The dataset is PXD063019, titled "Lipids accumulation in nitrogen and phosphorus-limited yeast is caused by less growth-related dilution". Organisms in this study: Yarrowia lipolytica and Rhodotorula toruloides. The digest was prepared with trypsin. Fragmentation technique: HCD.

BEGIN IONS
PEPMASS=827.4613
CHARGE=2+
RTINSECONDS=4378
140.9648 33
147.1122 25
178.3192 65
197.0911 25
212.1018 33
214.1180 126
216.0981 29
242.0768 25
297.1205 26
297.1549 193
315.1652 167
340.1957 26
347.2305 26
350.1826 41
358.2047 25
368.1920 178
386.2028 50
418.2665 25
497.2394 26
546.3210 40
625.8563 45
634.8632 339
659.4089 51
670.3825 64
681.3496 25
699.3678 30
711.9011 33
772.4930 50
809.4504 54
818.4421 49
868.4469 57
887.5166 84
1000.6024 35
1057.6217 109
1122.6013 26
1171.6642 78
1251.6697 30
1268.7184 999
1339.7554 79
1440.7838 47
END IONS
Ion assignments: [(147.11, "y1 +K"), (347.23, "y3 +TV"), (418.27, "y4 +A"), (546.32, "y5 +Q"), (659.41, "y6 +L"), (772.49, "y7 +I"), (887.52, "y8 +D"), (1000.60, "y9 +L"), (1057.62, "y10 +G"), (1171.66, "y11 +N"), (1268.72, "y12 +P"), (634.86, "y12 2+"), (1339.76, "y13 +A"), (670.38, "y13 2+"), (214.12, "b2 +VN"), (315.17, "b3 +T"), (386.20, "b4 +A"), (625.86, "y12-H2O 2+"), (711.90, "y14-H2O 2+"), (197.09, "b2-NH3"), (297.15, "b3-H2O"), (368.19, "b4-H2O"), (358.20, "a4"), (212.10, "int PN"), (216.10, "int NT")]
First choice: VNTAPNGLDILQATVK
Probability correct: 99%
Molecular formula: C72H124N20O24
Error: -1.0 ppm
Explained intensity: 84%
Cleavages seen: 13 of 15
Precursor neutral mass: 1652.908 Da
Termini: one end was not made by the enzyme
Residues the ladder does not order: V1-N2, T14-V15